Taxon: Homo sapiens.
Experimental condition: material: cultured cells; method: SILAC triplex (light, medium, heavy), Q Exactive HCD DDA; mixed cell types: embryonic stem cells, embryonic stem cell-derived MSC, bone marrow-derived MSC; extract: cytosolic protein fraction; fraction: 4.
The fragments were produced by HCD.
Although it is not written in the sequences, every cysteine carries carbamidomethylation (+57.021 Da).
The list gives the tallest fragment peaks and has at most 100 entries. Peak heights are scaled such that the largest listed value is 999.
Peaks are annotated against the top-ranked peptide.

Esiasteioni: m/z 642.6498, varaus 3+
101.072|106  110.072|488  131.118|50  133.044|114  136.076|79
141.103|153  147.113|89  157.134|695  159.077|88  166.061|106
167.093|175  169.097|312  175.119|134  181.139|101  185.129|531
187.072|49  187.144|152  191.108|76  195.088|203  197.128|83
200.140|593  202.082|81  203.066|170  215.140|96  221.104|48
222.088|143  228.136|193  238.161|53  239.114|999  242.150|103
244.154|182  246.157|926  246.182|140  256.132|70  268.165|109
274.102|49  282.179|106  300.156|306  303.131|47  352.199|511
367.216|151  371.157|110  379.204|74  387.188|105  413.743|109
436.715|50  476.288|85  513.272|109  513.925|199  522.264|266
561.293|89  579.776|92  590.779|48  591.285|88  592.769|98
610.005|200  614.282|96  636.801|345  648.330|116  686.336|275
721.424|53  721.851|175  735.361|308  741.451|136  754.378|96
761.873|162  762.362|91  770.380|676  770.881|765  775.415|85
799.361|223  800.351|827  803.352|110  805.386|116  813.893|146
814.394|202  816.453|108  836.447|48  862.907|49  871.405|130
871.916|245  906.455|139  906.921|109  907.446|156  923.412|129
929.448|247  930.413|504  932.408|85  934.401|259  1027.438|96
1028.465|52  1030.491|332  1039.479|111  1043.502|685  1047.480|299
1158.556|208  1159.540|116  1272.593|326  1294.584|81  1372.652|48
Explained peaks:
175.119 y1
246.157 y2
561.293 y5
648.330 y6
735.361 y7
436.715 y8++
929.448 y9
1030.491 y10
1158.556 y12
579.776 y12++
1272.593 y13
636.801 y13++
686.336 y14++
721.851 y15++
770.380 y16++
813.893 y17++
871.405 y18++
906.921 y19++
185.129 b2
300.156 b3
387.188 b4
761.873 y16-NH3++
805.386 y17-NH3++
862.907 y18-NH3++
157.134 a2
268.165 internal PAV
274.102 internal ADS
371.157 internal ADSP
110.072 imm. H
770.881 y16++ M+1
814.394 y17++ M+1
Peptide: LADSPAVNGATGHSSSLDAR (very high, 99%)
Modifications: none
Molecular formula: C78H128N26O31
Calculated monoisotopic mass: 1924.9239 Da
Intensity explained: 42%
Backbone bonds with an ion: 16 of 19
From protein: Bcl-2-like protein 1 (BCL2L1, Q07817)
Location: 59-78
Measured neutral mass: 1924.928 Da